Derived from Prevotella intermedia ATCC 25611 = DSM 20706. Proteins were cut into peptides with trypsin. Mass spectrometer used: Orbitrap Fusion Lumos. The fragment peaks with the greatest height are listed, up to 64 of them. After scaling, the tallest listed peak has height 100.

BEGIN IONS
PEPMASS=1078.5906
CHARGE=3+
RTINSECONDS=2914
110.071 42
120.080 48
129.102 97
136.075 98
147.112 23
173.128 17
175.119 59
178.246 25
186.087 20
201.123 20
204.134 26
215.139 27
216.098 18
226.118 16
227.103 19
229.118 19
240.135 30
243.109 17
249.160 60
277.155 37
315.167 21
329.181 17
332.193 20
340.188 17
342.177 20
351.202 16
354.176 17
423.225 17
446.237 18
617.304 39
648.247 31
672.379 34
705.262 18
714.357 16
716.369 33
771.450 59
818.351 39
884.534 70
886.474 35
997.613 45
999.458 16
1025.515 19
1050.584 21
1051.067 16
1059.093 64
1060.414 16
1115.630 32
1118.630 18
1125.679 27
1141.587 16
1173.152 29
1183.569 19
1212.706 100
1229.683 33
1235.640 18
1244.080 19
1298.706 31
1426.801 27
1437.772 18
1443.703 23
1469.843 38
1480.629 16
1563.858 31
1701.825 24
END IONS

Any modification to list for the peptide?
No, nothing to report.

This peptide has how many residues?
It contains 31 residues.

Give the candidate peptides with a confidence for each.
1. IYGQNTVIDIPELTLHKGELIGLVGNNGAGK, firm, 99%

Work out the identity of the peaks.
y1: 147.11
y2: 204.13
y4: 332.19
y5: 446.24
y7: 617.30
y8: 716.37
y10: 886.47
y14: 1298.71
y15: 1426.80
y16: 1563.86
y21++: 1059.09
y22++: 1115.63
y23++: 1173.15
y24++: 1229.68
b2: 277.16
y1-H2O: 129.10
y4-NH3: 315.17
y21-NH3++: 1050.58
a2: 249.16
int. GAG: 186.09
int. NGA: 243.11
int. IPE: 340.19
immonium H: 110.07
immonium Y: 136.08
Probably mixed in: YDTMHGIFNGTIEADVEKSQLIVNGNVIR (3+, m/z 1078.55): y1 175.12, b5 648.25, y6 672.38, b6 705.26, y7 771.45, b7 818.35, y8 884.53, y9 997.61, y10 1125.68, y11 1212.71, y13 1469.84